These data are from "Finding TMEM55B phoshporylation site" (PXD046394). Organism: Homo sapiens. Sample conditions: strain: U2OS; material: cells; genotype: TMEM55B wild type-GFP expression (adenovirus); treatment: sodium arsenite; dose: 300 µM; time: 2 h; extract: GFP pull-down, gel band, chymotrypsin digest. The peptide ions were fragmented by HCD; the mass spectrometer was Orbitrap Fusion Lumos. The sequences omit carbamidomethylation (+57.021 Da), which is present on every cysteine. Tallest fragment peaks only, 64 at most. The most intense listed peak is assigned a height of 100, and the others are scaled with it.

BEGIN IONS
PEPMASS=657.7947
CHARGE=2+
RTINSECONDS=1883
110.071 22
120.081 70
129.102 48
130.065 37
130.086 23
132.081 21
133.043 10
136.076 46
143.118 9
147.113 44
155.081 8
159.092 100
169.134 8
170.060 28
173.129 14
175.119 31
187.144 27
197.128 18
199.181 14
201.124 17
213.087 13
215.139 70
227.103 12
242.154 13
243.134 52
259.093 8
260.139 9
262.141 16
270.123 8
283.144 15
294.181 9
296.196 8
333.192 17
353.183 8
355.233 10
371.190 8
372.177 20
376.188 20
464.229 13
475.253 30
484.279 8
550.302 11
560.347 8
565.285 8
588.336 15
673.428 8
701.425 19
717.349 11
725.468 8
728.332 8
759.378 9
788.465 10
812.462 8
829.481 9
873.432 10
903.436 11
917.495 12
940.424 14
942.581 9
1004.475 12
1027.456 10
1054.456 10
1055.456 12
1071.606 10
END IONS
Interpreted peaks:
  129.102 y1-H2O
  130.086 y1-NH3
  136.076 imm(Y)
  147.113 y1
  159.092 imm(W)
  260.139 a2
  270.123 b2-H2O
  333.192 y2
  464.229 y3
  565.285 y4
  940.424 y7
  1027.456 y8
Proposed peptides:
#1 WTSPDYTMWK | 99%
PTMs: none | Calculated monoisotopic mass: 1313.5751 Da | Error: -0.2 ppm | Explained intensity: 28% | Bond coverage: 6 of 9 | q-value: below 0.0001 | Source protein: Teneurin-2 (TENM2, Q9NT68) | Protein positions: 2437-2446 | Taxon: Homo sapiens | Measured neutral mass: 1313.575 Da
Probably co-isolated: IEELQLIVNDK/2 at m/z 657.37, with b2 243.134, y2 262.141, b3 372.177, y4 475.253, y5 588.336, y7 829.481, y9 1071.606